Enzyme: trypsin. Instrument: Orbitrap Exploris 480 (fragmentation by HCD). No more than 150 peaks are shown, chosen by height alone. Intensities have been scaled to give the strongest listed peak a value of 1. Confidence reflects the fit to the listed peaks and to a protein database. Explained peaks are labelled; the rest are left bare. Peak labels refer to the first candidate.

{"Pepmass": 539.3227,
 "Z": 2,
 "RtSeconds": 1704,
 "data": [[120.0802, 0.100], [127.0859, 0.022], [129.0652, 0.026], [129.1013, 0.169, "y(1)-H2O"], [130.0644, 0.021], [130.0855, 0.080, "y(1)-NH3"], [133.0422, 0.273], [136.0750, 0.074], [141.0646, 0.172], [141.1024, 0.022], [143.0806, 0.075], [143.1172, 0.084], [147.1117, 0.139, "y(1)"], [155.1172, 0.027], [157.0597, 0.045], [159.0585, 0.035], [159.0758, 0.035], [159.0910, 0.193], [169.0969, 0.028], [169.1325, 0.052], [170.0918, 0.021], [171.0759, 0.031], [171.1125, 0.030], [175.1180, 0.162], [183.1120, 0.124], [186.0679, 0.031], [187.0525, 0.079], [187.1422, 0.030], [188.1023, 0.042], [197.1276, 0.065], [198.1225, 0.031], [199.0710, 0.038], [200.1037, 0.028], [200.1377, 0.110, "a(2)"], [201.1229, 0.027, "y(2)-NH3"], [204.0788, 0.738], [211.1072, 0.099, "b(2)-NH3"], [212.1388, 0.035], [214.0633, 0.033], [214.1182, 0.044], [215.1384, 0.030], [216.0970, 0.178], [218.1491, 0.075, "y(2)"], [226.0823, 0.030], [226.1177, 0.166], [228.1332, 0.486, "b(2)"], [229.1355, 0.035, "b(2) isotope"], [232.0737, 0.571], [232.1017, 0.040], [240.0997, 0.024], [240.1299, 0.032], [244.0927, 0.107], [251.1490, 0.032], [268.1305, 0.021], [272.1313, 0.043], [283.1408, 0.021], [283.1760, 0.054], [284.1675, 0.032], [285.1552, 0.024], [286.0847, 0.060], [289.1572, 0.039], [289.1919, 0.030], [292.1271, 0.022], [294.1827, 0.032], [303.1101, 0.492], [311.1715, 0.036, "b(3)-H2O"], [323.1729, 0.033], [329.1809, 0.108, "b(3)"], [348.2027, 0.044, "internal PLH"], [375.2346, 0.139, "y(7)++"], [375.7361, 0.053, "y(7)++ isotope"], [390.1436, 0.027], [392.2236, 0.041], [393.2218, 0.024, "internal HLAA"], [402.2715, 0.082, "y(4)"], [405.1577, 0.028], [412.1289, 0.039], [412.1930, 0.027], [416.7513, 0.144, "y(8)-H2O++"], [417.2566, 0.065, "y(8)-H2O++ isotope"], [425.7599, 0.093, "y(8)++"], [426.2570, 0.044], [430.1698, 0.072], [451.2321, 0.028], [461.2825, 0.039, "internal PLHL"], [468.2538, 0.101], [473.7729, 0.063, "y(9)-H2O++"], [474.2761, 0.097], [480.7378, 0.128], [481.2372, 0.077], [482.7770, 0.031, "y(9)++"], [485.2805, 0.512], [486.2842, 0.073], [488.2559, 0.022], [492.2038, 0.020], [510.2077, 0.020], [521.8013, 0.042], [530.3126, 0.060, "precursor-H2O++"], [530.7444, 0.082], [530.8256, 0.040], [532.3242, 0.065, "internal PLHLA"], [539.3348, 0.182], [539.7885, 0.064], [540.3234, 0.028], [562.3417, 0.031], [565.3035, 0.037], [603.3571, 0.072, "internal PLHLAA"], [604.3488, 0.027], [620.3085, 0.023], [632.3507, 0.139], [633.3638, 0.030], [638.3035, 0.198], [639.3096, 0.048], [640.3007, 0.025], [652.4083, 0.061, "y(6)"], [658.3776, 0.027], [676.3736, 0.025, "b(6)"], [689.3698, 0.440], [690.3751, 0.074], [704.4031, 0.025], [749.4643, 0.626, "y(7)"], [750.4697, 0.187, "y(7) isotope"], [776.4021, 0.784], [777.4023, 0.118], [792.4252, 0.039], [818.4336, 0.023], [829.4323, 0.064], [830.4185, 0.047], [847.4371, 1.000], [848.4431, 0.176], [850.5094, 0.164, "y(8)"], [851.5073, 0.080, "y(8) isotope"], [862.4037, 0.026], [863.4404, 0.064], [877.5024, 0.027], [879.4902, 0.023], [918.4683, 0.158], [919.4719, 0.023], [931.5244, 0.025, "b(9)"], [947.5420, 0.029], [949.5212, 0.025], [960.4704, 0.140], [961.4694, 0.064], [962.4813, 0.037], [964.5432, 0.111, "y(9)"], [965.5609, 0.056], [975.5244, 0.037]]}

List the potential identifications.
LNTPLHLAAK, 99%

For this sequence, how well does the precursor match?
Calculated m/z 539.3244 implies an error of -3.1 ppm.

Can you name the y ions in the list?
y1, y2, y4, y6, y7, y8 and y9.

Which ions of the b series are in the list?
b2, b3, b6 and b9.